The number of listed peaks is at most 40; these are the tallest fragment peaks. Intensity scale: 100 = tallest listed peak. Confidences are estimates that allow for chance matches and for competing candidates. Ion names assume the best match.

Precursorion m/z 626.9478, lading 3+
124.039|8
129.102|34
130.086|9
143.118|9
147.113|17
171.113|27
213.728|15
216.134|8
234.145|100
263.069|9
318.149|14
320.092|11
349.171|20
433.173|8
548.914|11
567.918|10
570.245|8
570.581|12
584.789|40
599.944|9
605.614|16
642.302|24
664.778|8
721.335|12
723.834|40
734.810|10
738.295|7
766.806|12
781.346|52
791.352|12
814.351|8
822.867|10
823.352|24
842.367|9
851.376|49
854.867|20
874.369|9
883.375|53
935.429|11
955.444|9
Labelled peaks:
147.113	y1 +K
234.145	y2 +S
349.171	y3 +D
721.335	y7
955.444	y9 +PH
584.789	y11²⁺ +GR
642.302	y12²⁺ +D
723.834	y13²⁺ +Y
781.346	y14²⁺ +D
854.867	y15²⁺ +M(+15.99)
570.245	y15³⁺
883.375	y16²⁺ +G
171.113	b2 +LG
318.149	b3 +M(+15.99)
433.173	b4 +D
823.352	b15²⁺
129.102	y1-H2O
130.086	y1-NH3
216.134	y2-H2O
822.867	y15-CH4SO²⁺
851.376	y16-CH4SO²⁺
874.369	y16-H2O²⁺
814.351	b15-H2O²⁺
143.118	a2
605.614	p-CH4SO³⁺
263.069	internal-M(+15.99)D
320.092	internal-GM(+15.99)D
570.581	y15³⁺+i
Peptide call: LGM(+15.99)DYDGRPHSGLDDSK [confident]
Molecular formula: C77H119N23O30S
Mass error: +0.1 ppm
Matched intensity: 84%
Cleavages seen: 11 of 16
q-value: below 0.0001
Protein match: 3'-5' exoribonuclease 1 (Eri1, Q7TMF2)
Organism: Mus musculus
Stretches of unproven order: G7-R8, P9-H10, S11-D14

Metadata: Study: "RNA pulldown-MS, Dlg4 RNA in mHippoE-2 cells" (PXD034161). Sample: Mus musculus. Conditions of this sample: strain: mHippoE-2; material: hippocampal cell line lysate; extract: RNA pulldown, streptavidin-agarose, biotin elution. The digestion used trypsin. Instrument used: Q Exactive HF.